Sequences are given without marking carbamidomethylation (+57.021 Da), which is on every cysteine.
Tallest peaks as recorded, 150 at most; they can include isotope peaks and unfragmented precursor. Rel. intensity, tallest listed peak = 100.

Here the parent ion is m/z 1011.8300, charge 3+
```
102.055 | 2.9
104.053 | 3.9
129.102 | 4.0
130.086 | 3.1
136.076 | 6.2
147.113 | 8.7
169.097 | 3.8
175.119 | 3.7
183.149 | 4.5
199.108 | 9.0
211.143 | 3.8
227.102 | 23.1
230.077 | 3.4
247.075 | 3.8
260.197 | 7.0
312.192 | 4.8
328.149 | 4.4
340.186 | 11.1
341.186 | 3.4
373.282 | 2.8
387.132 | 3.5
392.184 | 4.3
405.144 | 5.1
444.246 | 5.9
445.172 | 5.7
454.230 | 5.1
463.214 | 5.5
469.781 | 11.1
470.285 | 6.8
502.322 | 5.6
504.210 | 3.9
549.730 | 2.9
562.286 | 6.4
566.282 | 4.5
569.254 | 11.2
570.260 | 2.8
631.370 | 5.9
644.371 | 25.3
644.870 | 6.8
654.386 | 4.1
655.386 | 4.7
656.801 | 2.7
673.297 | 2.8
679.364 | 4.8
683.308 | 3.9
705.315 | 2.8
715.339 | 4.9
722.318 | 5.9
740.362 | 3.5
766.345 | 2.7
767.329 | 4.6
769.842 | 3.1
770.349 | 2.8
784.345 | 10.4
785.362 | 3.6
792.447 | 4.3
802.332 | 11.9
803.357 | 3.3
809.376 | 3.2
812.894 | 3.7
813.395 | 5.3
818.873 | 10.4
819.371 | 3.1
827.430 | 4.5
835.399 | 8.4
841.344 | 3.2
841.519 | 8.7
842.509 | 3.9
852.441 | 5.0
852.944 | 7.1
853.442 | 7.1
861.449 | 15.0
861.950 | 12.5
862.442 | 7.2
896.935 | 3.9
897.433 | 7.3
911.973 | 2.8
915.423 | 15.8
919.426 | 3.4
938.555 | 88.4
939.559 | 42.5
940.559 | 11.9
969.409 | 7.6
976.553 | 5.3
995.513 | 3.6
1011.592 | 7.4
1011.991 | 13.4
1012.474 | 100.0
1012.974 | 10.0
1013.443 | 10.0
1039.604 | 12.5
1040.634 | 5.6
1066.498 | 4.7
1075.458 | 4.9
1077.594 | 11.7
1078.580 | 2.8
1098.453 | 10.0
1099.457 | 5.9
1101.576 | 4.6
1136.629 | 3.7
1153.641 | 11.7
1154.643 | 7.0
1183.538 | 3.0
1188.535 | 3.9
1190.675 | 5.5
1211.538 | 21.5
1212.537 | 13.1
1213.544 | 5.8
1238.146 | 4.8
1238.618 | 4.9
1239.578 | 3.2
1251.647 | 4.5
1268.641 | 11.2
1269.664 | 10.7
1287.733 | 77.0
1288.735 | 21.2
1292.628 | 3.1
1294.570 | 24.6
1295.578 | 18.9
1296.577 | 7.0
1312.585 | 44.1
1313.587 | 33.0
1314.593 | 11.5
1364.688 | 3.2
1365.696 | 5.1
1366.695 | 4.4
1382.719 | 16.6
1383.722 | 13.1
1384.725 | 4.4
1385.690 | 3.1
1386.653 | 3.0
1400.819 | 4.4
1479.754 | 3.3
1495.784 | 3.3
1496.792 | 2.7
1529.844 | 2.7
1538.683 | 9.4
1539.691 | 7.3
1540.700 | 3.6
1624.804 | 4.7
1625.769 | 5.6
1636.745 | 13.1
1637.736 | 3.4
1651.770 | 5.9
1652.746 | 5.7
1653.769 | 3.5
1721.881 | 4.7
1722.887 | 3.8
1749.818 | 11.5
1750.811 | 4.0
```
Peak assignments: y1 +K (147.11) | y2 +L (260.20) | y3 +L (373.28) | y4 +E (502.32) | y5 +E (631.37) | y8 +PPL (938.56) | y8^2+ (469.78) | y9 +T (1039.60) | y10 +N (1153.64) | y12 +ND (1382.72) | y13 +I (1495.78) | y15 +PE (1721.88) | y15^2+ (861.45) | y16^2+ +T (911.97) | b2 +MD (247.08) | b4 +SA (405.14) | b5 +V (504.21) | b8 +AEH (841.34) | b9 +Q (969.41) | b10 +E (1098.45) | b10^2+ (549.73) | b11 +L (1211.54) | b12 +T (1312.59) | b12^2+ (656.80) | b13^2+ +P (705.32) | b14 +E (1538.68) | b14^2+ (769.84) | b15 +I (1651.77) | y1-18 (129.10) | y1-17 (130.09) | y10-17 (1136.63) | y11-17 (1251.65) | y12-18 (1364.69) | y12-17 (1365.70) | y15-18^2+ (852.44) | y15-17^2+ (852.94) | y25-17^2+ (1385.69) | b4-18 (387.13) | b12-18 (1294.57) | a11 (1183.54) | PL-28 internal (183.15) | TP internal (199.11) | PL internal (211.14) | PE internal (227.10) | ND internal (230.08) | LTP internal (312.19) | TPE internal (328.15) | PEI internal (340.19) | PEIN internal (454.23) | PPLEE internal (566.28) | PEIND internal (569.25) | PPLEEL internal (679.36) | Imm-E (102.06) | Imm-M (104.05) | y8^2+ isotope (470.29) | PEIND internal isotope (570.26) | b14^2+ isotope (770.35) | y15-17^2+ isotope (853.44) | y15^2+ isotope (861.95) | y8 isotope (939.56) | y8 2nd isotope (940.56) | b10 isotope (1099.46) | y10 isotope (1154.64) | b11 isotope (1212.54) | b11 2nd isotope (1213.54) | b12-18 isotope (1295.58) | b12-18 2nd isotope (1296.58) | b12 isotope (1313.59) | b12 2nd isotope (1314.59) | y12-17 isotope (1366.70) | y12 isotope (1383.72) | y12 2nd isotope (1384.73) | y13 isotope (1496.79) | b14 isotope (1539.69) | b14 2nd isotope (1540.70) | y15 isotope (1722.89)
Call: MDSAVAEHQELTPEINDNTPPLEELLK [near certain]
Mods: none; Elemental formula: C130H209N33O48S; Theoretical neutral mass: 3032.4648 Da; Precursor mass error: +1.1 ppm; Matched intensity: 53%; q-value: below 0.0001; Stretches of unproven order: M1-D2, S3-A4, A6-H8, N16-D17, P20-L22

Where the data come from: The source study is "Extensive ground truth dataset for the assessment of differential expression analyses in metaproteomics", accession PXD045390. The proteins had been digested by trypsin. Instrument: Orbitrap Exploris 480 (fragmentation by HCD).